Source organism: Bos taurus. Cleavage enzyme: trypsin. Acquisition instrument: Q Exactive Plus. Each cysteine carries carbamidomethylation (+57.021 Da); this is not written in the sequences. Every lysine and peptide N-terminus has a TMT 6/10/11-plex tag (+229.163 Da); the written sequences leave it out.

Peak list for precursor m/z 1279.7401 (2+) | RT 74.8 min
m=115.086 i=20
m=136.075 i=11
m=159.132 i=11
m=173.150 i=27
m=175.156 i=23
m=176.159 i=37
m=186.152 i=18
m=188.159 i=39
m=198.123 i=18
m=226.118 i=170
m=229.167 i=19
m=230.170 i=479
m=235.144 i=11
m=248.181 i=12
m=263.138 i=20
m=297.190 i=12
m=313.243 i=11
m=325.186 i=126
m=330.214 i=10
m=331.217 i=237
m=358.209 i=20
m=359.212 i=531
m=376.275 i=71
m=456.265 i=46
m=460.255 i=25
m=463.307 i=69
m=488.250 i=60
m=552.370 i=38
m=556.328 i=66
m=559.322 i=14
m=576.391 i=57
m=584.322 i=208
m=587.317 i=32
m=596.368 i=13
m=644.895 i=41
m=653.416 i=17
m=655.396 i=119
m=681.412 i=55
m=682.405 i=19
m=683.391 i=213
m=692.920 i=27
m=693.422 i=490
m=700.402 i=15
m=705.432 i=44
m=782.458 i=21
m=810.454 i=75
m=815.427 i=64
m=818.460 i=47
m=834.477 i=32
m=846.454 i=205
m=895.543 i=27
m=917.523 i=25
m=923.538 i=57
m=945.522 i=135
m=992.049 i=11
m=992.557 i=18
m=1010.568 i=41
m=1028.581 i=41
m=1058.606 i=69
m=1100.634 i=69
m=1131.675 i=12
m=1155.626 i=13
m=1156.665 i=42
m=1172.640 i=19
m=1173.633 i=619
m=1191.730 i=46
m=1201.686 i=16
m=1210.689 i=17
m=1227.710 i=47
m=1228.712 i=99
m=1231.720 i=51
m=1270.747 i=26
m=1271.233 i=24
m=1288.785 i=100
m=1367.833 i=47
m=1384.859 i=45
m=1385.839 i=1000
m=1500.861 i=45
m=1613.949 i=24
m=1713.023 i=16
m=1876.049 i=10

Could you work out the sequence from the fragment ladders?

The 2+ precursor ion, m/z 1279.7401, has neutral mass 2557.466 Da.

With water plus a proton (19.018) as the starting point, the y ladder from the C-terminus reads:
y1 376.275: +357.257 = K(+229.16)
y2 463.307: +87.032 = S
y3 576.391: +113.084 = L/I
y4 705.432: +129.041 = E
y5 834.477: +129.045 = E
y6 1191.730: +357.253 = K(+229.16)
y7 1288.785: +97.055 = P
y8 1385.839: +97.054 = P
y9 1500.861: +115.022 = D
y10 1613.949: +113.088 = L/I
y11 1713.023: +99.074 = V
Subtracting the last y ion from MH+: 845.45 = an unread stretch

Stepping through the b ions from the N-terminus, beginning from a proton (1.007):
b1 359.212: +358.205 = E with the terminal +229.16
b2 456.265: +97.053 = P
b3 584.322: +128.057 = Q
b4 683.391: +99.069 = V
b5 846.454: +163.063 = Y
b6 945.522: +99.068 = V
b7 1058.606: +113.084 = L/I
b8 1173.633: +115.027 = D

Match: EPQVYVLDPPKEELSK, calculated mass 2557.461 Da. The mass differences alone cannot distinguish L from I.

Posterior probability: 99%
Explained peaks: Y immonium (136.075), int. PQ-CO (198.123), int. PQ (226.118), cleaved tag (230.170), int. VY-CO (235.144), int. VY (263.138), int. PQV (325.186), a1 (331.217), b1 (359.212), y1 (376.275), b2 (456.265), y2 (463.307), int. PQVY (488.250), int. PPK (552.370), a3 (556.328), y3 (576.391), b3 (584.322), int. PQVYV (587.317), a4 (655.396), int. PPKE (681.412), b4 (683.391), y8++ (693.422), int. PQVYVL (700.402), y4 (705.432), int. PPKEE (810.454), a5 (818.460), y5 (834.477), b5 (846.454), a6 (917.523), int. PPKEEL (923.538), b6 (945.522), b13++ (992.049), b13++ iso1 (992.557), b7 (1058.606), y15++ (1100.634), b8-H2O (1155.626), b8 (1173.633), y6 (1191.730), precursor-NH3++ (1271.233), y7 (1288.785), y8-H2O (1367.833), y8 (1385.839), y9 (1500.861), y10 (1613.949), y11 (1713.023)